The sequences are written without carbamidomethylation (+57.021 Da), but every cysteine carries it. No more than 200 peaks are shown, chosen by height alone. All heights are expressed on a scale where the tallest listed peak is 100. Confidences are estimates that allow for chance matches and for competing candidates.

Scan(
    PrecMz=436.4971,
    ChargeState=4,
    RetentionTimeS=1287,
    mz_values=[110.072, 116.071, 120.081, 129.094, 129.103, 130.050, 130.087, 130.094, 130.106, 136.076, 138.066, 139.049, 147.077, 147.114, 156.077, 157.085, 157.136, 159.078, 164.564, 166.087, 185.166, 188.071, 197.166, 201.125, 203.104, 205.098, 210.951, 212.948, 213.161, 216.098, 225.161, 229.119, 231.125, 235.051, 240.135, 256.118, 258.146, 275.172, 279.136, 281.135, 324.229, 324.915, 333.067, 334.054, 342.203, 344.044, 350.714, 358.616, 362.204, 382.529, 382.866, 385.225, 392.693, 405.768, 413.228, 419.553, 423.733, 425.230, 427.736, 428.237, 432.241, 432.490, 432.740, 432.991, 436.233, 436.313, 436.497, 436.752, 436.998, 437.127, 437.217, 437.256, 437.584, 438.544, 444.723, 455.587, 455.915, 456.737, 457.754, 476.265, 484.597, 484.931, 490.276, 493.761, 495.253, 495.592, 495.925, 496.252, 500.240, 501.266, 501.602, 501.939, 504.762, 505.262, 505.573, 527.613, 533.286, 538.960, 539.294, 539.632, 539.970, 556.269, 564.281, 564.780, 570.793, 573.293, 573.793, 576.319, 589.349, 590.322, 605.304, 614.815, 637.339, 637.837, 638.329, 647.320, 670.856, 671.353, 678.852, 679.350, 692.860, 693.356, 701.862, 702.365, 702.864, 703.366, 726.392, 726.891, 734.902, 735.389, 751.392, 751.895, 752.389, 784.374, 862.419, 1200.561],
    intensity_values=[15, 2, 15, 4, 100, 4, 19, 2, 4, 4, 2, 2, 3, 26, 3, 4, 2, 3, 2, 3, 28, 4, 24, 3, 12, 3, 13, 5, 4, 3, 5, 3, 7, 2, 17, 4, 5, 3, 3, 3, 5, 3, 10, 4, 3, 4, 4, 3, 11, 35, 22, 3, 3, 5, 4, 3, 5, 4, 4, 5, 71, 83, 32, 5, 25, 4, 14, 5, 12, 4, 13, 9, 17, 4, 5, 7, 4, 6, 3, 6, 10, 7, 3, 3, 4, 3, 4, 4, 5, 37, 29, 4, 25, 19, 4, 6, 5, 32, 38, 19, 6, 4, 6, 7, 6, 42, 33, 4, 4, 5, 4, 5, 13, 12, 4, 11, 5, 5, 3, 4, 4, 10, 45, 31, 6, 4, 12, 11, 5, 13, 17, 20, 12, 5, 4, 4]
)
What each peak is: 147.114 y1, 275.172 y2, 362.204 y3, 590.322 y5, 504.762 y8(2+), 573.293 y9(2+), 382.529 y9(3+), 637.339 y10(2+), 425.230 y10(3+), 701.862 y11(2+), 751.392 y12(2+), 501.266 y12(3+), 538.960 y13(3+), 385.225 b9(3+), 734.902 b12(2+), 490.276 b12(3+), 129.103 y1-H2O, 130.087 y1-NH3, 258.146 y2-NH3, 496.252 y8-NH3(2+), 564.281 y9-H2O(2+), 564.780 y9-NH3(2+), 692.860 y11-H2O(2+), 693.356 y11-NH3(2+), 225.161 b2-NH3, 324.229 b3-NH3, 726.392 b12-NH3(2+), 432.241 p-NH3(4+), 436.497 p(4+), 185.166 internal-IV-CO, 201.125 internal-VE-CO, 213.161 internal-IV, 216.098 internal-SQ, 229.119 internal-VE, 342.203 internal-IVE, 556.269 internal-HFRD, 110.072 imm. H, 120.081 imm. F, 382.866 y9(3+) 13C, 432.490 p-NH3(4+) 13C, 432.740 p-NH3(4+) 13C2, 432.991 p-NH3(4+) 13C3, 436.752 p(4+) 13C, 501.602 y12(3+) 13C, 501.939 y12(3+) 13C2, 505.262 y8(2+) 13C, 539.294 y13(3+) 13C, 539.632 y13(3+) 13C2, 539.970 y13(3+) 13C3, 573.793 y9(2+) 13C, 637.837 y10(2+) 13C, 702.365 y11(2+) 13C, 702.864 y11(2+) 13C2, 703.366 y11(2+) 13C3, 726.891 b12-NH3(2+) 13C, 751.895 y12(2+) 13C
Peptide: KIVEKHFRDVESQK, probability 99%
Modified residues: none; Molecular formula: C77H127N23O23; Error: +6.7 ppm; Explained intensity: 69%; Protein: Protein LSM12 (LSM12, Q3MHD2); Position in protein: 164-177; Taxon: Homo sapiens; Neutral mass: 1741.959 Da

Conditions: The sample originates from Homo sapiens. The proteins underwent trypsin digestion. Fragmentation was done with HCD.